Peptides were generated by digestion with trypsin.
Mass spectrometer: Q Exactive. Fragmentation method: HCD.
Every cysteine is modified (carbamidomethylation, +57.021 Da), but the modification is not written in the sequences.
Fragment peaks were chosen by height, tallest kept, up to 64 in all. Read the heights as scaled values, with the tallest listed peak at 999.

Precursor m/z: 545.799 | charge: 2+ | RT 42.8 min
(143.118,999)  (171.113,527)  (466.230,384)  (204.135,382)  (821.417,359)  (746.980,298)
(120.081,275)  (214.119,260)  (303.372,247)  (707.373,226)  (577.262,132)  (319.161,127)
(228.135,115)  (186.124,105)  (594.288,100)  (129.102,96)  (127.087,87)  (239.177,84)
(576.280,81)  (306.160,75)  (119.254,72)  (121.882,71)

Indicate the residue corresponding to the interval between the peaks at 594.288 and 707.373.
Spacing 113.085 -> leucine or isoleucine (L/I), residue mass 113.084.

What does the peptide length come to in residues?
Number of residues: 10.

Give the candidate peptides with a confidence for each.
GLVNLQFDGK 99%

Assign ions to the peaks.
120.081 -> Imm-F; 129.102 -> y(1)-18; 143.118 -> a(2); 171.113 -> b(2); 186.124 -> y(2)-18; 204.135 -> y(2); 214.119 -> VN internal; 228.135 -> NL internal; 319.161 -> y(3); 466.230 -> y(4); 576.280 -> y(5)-18; 577.262 -> y(5)-17; 594.288 -> y(5); 707.373 -> y(6); 821.417 -> y(7)

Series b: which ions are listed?
b2.

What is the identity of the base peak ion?
Peak m/z 143.118 -> a(2): the first 2 residues (GL), charge 1+, minus CO.